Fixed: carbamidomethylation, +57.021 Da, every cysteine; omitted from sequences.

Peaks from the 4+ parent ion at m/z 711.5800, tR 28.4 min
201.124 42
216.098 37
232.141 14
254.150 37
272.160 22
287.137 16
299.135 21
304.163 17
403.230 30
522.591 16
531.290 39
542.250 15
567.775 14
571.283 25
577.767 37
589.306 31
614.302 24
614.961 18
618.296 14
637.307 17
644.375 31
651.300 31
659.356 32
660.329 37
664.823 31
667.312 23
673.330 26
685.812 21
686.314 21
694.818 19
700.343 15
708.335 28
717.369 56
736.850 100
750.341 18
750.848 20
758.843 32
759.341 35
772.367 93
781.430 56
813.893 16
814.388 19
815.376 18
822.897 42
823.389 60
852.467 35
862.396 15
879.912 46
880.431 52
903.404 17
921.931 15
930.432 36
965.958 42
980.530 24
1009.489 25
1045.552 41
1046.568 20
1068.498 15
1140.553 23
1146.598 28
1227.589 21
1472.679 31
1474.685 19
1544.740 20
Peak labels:
mz,ion
589.31,y5
717.37,y6
880.43,y7
1068.50,y9
542.25,b10++
577.77,b11++
651.30,b12++
694.82,b13++
758.84,b14++
700.34,y6-NH3
299.14,b4-H2O
685.81,b13-H2O++
686.31,b13-NH3++
750.34,b14-NH3++
287.14,internal SQA
750.85,b14-NH3++ iso1
759.34,b14++ iso1
Peptide: SSAAHRQESEAFSQASTTSYQQQASR (confidence 90%)
Bond coverage: 9 of 25 | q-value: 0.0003 | Observed mass: 2842.291 Da | Residues whose order the peaks leave open: S1-E10, A15-T17, T18-S19, Q22-R26
Probable second peptide in the scan: VTATNTAGSTSCQAHLQVER/3 at m/z 711.01, with b2 201.12, b3 272.16, y2 304.16, y3 403.23, y4 531.29, y5 644.38, y6 781.43, y7 852.47, y8 980.53, y10 1227.59

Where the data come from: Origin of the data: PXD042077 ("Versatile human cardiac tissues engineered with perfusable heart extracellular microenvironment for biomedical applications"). Species sampled: Sus scrofa domesticus. Conditions of this sample: material: decellularized heart extracellular matrix hydrogel. The digest was prepared with trypsin. Run on Q Exactive HF, fragmented with HCD.